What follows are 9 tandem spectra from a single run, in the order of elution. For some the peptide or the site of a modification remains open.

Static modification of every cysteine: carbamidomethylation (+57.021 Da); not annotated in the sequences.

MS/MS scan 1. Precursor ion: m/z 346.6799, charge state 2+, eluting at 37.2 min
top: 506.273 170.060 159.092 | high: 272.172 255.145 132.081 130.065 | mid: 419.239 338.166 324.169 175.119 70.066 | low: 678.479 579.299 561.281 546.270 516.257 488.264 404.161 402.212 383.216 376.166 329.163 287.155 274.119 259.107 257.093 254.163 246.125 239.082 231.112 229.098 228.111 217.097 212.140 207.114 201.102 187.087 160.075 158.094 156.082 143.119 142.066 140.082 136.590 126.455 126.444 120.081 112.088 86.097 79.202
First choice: no peptide assigned

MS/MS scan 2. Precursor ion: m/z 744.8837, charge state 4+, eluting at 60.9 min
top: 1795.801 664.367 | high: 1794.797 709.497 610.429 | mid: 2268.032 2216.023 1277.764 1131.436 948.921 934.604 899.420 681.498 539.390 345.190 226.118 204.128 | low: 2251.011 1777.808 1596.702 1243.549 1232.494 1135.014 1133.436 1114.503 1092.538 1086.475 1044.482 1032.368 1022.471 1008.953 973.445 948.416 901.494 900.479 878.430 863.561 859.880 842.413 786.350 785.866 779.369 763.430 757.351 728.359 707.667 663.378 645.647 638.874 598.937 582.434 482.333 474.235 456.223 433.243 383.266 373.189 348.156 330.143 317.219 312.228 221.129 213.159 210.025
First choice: none found

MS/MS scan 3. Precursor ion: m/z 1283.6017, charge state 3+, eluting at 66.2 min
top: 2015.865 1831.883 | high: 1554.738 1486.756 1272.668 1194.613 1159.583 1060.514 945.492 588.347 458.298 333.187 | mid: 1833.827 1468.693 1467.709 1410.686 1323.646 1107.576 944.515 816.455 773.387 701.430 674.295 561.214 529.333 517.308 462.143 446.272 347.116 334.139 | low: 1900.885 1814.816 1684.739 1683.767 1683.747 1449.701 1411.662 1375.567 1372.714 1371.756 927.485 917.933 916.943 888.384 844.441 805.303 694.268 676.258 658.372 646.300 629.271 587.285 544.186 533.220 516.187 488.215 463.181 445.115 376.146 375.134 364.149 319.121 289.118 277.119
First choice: none found

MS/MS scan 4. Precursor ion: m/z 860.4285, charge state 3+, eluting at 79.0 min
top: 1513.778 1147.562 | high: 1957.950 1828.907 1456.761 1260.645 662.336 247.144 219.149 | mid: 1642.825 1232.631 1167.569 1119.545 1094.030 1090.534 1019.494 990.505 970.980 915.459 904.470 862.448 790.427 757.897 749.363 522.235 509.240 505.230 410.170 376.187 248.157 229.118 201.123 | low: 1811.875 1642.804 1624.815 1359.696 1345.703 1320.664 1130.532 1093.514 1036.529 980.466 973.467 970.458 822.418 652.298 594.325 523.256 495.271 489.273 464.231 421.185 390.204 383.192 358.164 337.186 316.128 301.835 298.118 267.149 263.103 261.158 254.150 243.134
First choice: unassigned

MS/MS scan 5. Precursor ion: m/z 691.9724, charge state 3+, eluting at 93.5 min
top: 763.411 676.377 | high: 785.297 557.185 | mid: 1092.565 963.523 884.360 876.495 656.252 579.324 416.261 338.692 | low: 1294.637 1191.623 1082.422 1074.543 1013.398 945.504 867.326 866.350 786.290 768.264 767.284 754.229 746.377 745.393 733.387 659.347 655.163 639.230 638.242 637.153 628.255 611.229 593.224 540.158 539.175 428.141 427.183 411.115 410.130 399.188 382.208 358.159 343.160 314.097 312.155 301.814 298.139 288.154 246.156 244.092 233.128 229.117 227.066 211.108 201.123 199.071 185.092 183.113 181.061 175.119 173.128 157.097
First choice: no reliable match

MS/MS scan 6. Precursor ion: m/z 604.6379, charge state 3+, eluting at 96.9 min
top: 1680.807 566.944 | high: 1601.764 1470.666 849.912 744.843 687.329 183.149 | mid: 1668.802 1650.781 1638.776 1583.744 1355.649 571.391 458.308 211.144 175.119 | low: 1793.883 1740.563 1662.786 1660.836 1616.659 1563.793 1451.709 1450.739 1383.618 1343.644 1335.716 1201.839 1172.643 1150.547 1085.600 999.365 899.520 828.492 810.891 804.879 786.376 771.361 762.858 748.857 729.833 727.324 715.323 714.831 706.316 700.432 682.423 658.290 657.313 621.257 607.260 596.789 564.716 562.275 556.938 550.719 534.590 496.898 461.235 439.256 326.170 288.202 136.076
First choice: none found

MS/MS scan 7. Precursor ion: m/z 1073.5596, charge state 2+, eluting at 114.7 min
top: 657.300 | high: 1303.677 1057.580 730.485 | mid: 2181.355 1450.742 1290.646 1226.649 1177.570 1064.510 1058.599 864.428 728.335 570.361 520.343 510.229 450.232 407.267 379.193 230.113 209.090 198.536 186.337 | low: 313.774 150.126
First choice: no peptide assigned

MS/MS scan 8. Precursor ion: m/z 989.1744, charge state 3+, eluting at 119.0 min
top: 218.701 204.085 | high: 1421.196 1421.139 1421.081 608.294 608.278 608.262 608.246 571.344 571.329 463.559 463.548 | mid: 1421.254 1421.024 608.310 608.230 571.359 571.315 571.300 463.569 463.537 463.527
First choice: unassigned

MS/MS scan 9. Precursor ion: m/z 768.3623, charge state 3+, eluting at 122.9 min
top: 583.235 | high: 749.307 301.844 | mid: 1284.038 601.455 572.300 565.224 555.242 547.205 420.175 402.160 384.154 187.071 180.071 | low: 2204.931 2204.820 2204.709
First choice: unassigned

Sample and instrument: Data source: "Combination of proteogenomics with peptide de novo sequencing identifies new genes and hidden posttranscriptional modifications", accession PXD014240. Derived from Sordaria macrospora. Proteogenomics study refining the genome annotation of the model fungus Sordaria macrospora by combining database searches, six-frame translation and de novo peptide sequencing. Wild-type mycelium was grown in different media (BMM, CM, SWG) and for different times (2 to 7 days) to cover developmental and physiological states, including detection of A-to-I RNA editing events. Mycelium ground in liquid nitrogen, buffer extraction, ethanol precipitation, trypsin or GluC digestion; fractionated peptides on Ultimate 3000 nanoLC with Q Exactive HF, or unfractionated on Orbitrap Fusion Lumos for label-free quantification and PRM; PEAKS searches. Recorded for this sample: strain: R19027 (wild type); genotype: wild type; genome: PRJNA391581; material: mycelium; time: 7 days; medium: BMM liquid medium; method: trypsin digestion, pH 8. For digestion, trypsin was used.